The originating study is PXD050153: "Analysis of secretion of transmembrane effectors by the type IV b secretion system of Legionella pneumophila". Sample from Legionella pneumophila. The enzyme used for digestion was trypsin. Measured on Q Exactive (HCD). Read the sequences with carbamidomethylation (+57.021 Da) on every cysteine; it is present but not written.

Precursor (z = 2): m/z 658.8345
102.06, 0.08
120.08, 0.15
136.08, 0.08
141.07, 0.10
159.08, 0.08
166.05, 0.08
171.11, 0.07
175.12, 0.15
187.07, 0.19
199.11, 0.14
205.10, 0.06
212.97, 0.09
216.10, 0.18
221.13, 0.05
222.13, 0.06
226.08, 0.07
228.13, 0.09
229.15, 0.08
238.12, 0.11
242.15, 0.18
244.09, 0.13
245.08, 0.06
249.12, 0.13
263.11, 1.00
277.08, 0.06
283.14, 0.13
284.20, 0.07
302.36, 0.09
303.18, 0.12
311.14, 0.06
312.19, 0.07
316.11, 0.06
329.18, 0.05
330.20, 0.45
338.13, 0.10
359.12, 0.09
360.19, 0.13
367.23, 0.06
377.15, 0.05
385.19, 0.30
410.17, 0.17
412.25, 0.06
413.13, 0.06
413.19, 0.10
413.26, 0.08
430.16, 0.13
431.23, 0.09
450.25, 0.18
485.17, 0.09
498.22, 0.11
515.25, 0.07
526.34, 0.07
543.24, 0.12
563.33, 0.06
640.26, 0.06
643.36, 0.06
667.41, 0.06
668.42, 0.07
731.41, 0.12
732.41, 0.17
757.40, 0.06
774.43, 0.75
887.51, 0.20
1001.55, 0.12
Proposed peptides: {"ADENLNPLFQR": "99%"}
PTMs: none
Precursor error: +1.8 ppm
Explained intensity: 33%
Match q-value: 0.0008
Precursor neutral mass: 1315.654 Da
Residues whose order the peaks leave open: A1-D2, N6-P7
Peak assignments:
- 102.06: Imm-E
- 120.08: Imm-F
- 159.08: a2
- 175.12: y1
- 187.07: b2
- 303.18: y2
- 316.11: b3
- 359.12: internal-DEN
- 413.13: b4-NH3
- 430.16: b4
- 450.25: y3
- 515.25: a5
- 543.24: b5
- 563.33: y4
- 640.26: b6-NH3
- 643.36: y5-NH3
- 757.40: y6-NH3
- 774.43: y6
- 887.51: y7
- 1001.55: y8